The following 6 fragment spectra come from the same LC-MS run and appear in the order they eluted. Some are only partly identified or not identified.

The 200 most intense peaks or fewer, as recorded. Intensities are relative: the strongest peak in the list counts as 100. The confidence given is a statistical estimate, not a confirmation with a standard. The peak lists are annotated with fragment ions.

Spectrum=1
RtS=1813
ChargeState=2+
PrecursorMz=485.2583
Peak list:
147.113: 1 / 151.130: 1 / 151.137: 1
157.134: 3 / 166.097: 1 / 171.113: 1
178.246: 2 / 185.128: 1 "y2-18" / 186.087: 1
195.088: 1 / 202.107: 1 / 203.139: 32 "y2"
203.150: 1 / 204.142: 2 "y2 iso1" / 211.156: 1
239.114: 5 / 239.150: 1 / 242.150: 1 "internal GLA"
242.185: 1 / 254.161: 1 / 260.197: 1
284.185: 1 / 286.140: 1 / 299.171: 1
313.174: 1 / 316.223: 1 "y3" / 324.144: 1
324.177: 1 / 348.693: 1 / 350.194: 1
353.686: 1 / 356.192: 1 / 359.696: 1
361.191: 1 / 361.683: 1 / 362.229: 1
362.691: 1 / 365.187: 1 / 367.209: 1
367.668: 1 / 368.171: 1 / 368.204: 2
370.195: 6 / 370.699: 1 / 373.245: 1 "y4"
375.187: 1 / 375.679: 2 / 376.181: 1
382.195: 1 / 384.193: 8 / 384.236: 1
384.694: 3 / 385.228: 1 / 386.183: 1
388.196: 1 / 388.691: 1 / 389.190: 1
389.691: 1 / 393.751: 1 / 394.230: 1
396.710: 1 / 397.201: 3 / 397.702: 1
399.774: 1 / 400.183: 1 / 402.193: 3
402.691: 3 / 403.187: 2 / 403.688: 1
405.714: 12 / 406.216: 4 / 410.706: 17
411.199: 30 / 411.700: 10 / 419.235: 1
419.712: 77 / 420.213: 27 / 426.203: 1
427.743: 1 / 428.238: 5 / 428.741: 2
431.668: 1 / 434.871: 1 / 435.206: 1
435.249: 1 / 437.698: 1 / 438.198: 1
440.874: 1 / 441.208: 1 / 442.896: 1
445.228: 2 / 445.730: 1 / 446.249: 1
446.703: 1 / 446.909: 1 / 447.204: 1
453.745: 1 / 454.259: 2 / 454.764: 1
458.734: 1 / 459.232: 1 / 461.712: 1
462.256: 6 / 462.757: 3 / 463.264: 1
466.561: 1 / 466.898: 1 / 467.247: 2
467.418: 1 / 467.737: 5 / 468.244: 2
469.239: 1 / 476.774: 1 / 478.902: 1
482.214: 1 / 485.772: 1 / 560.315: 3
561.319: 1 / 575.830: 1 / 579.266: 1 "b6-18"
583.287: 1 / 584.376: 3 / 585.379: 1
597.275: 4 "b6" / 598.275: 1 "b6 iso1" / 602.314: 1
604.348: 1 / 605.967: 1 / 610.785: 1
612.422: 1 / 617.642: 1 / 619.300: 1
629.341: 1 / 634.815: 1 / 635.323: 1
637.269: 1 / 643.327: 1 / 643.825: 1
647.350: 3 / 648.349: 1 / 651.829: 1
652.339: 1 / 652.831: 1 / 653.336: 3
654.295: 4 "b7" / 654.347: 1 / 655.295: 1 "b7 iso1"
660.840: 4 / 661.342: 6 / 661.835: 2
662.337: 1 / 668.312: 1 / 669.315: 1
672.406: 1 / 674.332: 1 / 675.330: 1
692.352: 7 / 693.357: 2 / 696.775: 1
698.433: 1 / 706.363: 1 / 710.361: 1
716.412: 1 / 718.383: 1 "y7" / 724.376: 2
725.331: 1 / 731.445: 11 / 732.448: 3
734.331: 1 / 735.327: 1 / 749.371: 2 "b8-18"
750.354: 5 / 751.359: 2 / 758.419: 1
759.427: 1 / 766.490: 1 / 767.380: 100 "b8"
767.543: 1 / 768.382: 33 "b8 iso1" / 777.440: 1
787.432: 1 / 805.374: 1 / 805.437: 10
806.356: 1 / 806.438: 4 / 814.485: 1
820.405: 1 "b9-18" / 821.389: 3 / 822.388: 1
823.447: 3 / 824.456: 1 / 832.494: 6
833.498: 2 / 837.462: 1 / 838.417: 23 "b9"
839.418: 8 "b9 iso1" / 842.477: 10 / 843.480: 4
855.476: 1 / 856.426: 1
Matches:
#1 GPPM[Oxidation]PTGLAL, probability 75%
Measured neutral mass: 968.502 Da
Probable co-eluting peptide: HTFGGPLLK/2 at m/z 485.28, with y1 147.11, b2 239.11, y2 260.20, b3 386.18, y6 584.38, b7 710.36, y7 731.45, b8 823.45, y8 832.49

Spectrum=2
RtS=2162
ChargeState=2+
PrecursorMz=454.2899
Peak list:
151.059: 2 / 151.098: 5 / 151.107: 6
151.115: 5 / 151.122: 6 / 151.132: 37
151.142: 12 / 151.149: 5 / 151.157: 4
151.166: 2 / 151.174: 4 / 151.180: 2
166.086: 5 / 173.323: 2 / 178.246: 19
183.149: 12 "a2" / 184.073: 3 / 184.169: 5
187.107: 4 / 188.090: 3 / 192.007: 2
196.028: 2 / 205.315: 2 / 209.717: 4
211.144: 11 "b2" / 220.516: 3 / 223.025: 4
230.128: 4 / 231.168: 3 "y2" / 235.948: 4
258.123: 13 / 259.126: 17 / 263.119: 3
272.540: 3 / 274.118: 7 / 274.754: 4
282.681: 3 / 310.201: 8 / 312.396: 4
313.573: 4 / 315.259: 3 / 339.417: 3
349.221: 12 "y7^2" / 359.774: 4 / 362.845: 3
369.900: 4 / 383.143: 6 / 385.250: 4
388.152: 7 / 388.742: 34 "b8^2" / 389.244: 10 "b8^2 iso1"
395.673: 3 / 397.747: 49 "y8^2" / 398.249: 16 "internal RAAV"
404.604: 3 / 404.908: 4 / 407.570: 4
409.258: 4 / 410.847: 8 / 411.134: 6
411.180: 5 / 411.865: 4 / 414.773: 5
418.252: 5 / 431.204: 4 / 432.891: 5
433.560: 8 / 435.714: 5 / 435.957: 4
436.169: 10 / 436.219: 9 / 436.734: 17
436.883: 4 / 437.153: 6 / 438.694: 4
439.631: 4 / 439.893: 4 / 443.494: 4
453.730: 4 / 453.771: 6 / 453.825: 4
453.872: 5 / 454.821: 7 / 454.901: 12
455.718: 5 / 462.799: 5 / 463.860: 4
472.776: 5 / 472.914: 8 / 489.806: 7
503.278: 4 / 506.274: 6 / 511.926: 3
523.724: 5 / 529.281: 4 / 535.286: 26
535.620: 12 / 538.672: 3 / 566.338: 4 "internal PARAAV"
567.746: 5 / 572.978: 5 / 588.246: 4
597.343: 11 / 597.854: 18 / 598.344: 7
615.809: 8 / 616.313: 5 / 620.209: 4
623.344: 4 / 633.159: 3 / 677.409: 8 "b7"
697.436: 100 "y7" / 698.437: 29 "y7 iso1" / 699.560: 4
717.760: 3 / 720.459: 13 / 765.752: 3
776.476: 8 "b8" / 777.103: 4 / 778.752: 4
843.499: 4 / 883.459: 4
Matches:
#1 LPPARAAVL, probability 50%
Measured neutral mass: 906.565 Da

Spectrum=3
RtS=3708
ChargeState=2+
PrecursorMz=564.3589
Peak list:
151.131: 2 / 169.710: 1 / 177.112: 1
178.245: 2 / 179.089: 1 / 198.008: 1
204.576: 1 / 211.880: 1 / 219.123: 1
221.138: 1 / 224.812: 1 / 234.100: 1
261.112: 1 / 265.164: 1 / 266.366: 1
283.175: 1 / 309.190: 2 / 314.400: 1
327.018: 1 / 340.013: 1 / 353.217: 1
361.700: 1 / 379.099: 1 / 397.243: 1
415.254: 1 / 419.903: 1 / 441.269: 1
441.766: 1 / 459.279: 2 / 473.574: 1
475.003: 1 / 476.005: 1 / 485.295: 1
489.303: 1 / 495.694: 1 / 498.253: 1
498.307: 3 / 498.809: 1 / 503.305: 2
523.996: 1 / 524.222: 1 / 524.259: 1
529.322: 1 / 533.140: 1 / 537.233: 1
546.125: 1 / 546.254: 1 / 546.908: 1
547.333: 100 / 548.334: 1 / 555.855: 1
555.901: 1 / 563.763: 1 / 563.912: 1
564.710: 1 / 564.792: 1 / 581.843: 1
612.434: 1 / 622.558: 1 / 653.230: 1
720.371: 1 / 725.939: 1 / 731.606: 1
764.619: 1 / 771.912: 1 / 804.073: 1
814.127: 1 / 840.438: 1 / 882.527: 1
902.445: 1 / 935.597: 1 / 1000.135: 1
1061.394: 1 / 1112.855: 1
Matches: no peptide assigned
Measured neutral mass: 1126.703 Da

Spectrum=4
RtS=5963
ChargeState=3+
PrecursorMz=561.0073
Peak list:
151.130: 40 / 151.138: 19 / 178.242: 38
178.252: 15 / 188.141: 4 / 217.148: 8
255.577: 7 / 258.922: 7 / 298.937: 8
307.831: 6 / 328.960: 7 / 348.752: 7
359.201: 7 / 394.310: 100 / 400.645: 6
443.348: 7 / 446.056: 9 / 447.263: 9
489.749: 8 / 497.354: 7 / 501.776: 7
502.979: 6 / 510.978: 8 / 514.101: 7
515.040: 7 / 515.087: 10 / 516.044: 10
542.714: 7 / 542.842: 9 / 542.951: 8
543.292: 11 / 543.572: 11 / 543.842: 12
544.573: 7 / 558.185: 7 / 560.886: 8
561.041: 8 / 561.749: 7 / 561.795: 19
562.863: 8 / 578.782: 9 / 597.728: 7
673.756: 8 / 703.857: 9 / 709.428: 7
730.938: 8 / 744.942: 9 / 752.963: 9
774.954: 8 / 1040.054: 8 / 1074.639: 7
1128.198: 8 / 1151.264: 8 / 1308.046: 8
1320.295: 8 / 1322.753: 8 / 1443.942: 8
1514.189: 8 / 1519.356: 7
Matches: unknown
Measured neutral mass: 1680.000 Da

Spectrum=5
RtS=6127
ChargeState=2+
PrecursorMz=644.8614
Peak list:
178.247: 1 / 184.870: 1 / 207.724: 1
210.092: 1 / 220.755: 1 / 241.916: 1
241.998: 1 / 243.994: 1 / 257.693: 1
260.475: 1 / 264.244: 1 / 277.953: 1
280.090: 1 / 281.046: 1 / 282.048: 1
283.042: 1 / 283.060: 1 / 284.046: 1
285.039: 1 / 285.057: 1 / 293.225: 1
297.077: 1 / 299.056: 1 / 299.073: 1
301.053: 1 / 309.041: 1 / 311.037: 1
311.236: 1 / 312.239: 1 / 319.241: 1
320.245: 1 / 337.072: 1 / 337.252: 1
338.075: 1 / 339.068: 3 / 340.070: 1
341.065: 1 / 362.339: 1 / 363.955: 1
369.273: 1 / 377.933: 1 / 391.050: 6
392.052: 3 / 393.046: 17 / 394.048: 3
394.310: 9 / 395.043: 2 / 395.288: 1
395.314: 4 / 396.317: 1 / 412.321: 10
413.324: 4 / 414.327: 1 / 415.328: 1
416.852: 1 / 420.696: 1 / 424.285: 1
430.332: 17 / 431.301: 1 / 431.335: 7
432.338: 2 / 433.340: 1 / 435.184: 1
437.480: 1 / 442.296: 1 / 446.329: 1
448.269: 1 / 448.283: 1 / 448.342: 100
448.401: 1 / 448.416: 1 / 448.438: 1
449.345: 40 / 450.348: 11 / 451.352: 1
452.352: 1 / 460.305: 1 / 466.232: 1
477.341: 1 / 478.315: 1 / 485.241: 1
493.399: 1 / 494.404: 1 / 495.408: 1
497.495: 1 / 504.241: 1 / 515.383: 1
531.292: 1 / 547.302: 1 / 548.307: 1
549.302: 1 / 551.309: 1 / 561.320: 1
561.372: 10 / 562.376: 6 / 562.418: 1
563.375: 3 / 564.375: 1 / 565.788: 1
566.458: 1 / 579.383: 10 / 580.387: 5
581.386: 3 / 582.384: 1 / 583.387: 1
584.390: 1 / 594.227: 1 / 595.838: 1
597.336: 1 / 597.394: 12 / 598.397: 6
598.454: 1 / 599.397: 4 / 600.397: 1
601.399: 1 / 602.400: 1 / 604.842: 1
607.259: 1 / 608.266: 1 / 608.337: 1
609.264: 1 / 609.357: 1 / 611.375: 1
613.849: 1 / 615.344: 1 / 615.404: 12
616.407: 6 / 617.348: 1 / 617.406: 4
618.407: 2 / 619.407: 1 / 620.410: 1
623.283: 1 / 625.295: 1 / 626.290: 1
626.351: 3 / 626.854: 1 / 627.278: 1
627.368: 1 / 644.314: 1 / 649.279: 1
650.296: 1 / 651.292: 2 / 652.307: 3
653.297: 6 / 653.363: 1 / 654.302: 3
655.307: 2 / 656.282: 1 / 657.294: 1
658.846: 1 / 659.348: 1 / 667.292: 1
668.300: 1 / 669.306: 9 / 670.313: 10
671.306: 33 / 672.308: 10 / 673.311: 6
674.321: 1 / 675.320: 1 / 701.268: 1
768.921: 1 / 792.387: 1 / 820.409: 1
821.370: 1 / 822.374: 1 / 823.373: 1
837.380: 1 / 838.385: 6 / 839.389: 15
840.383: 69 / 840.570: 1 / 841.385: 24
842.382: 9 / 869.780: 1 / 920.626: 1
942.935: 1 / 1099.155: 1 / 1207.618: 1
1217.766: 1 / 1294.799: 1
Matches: unassigned
Measured neutral mass: 1287.708 Da

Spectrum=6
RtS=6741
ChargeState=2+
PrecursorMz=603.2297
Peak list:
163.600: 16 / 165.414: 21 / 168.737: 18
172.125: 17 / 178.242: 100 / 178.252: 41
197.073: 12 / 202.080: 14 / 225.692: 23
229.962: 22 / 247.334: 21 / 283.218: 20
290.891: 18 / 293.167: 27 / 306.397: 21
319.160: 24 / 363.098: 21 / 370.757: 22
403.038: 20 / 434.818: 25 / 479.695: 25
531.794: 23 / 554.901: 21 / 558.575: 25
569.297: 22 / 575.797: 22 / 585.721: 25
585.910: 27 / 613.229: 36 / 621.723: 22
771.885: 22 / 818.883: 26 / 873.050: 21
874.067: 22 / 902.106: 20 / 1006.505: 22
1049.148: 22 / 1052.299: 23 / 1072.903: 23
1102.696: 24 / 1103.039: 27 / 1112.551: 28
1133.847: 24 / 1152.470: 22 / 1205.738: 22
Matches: unknown
Measured neutral mass: 1204.445 Da

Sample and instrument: The sample derives from Homo sapiens. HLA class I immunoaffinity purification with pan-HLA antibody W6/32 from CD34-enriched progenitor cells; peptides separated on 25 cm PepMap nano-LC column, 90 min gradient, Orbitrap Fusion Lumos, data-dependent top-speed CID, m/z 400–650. Protease digestion: not performed. Method used for fragmentation: CID.